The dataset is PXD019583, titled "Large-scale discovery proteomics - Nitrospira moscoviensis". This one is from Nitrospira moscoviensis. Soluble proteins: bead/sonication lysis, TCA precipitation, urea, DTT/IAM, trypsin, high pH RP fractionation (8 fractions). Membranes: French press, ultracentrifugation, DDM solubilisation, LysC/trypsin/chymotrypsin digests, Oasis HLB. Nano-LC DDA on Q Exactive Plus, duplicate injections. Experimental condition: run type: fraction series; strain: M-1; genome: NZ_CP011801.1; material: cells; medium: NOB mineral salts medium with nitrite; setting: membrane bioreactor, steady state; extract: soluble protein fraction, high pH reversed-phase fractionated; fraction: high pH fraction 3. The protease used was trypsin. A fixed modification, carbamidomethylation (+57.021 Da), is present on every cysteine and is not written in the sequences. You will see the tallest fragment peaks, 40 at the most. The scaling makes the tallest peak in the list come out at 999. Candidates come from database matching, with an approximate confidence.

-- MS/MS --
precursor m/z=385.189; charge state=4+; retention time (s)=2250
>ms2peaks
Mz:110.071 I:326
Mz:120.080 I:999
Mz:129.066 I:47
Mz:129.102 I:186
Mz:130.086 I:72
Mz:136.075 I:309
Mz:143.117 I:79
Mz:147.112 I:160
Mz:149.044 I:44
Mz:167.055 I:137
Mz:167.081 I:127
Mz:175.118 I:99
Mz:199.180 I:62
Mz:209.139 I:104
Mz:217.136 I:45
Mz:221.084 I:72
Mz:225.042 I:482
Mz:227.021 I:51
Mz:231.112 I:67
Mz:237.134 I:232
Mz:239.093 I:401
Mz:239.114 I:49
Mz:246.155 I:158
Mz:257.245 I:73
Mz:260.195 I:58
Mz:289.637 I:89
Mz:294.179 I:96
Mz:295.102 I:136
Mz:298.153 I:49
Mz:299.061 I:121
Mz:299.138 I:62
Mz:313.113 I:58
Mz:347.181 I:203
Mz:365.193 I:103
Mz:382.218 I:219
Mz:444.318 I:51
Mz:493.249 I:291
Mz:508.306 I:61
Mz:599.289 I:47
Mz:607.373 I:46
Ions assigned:
mz,ion
175.118,y1 +R
246.155,y2 +A
217.136,a2
110.071,immonium H
Putative peptide: MLIDTHTHLDDAR (0.60); something unlisted (0.40)